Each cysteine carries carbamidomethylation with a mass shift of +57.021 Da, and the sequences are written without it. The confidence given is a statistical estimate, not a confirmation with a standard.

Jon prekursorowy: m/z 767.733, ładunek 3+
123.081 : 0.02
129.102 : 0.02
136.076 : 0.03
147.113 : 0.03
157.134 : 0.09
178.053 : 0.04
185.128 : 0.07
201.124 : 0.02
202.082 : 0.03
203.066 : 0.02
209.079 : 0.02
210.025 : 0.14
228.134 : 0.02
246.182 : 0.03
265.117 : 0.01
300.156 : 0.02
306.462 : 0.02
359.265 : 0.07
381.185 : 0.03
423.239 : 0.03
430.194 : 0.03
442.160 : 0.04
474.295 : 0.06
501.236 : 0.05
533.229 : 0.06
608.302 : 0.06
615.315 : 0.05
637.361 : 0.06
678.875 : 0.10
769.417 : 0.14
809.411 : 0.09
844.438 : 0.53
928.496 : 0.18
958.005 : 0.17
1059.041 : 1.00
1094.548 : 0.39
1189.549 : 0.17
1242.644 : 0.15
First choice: LADSNIAAFRGAADKYYDLVK, 99%
PTMs: none | Formula: C104H161N27O32 | Calculated monoisotopic mass: 2300.1801 Da | Share of listed intensity explained: 76% | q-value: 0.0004 | Protein match: Uncharacterized protein (CHLRE_09g405500v5, A0A2K3DF70) | Organism: Chlamydomonas reinhardtii | Stretches of unproven order: A7-R10, G11-D14, K15-Y16
Fragment ions: y1-18 at 129.102, Y immonium at 136.076, y1 at 147.113, a2 at 157.134, b2 at 185.128, int(SN) at 202.082, int(DS) at 203.066, int(NI) at 228.134, y2 at 246.182, b3 at 300.156, y3 at 359.265, int(DSNI) at 430.194, int(YYD) at 442.160, y4 at 474.295, b5 at 501.236, y5 at 637.361, y15(2+) at 844.438, y7 at 928.496, y17(2+) at 958.005, y19(2+) at 1059.041, y20(2+) at 1094.548, y11 at 1242.644

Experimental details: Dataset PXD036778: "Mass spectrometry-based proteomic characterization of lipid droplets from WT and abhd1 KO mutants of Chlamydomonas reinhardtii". The origin of the sample is Chlamydomonas reinhardtii. Experimental condition: material: isolated lipid droplets; treatment: nitrogen starvation; genotype: wild type. Proteins were cut into peptides with trypsin. What were the spectra measured on? Q Exactive HF.